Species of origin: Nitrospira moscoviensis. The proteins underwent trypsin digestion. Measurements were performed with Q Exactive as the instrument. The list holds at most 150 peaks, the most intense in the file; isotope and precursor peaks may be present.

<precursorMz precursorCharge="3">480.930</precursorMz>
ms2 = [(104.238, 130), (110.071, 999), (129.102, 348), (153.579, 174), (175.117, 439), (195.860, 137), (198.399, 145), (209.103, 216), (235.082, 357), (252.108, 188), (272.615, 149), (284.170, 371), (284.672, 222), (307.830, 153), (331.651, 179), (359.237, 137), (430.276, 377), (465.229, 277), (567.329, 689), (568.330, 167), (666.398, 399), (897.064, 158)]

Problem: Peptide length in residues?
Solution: The peptide has 13 residues.

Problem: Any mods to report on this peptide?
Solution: No modification to report.

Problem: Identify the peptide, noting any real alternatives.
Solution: NHTATHLVHAALR
Certainty: 99%

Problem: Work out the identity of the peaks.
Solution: imm H at 110.071, y5 at 567.329, y1 at 175.117, y6 at 666.398, y4 at 430.276, y5²⁺ at 284.170, b2-NH3 at 235.082, y5²⁺ M+1 at 284.672, internal HA at 209.103, b2 at 252.108, b6²⁺ at 331.651, y5 M+1 at 568.330, y3 at 359.237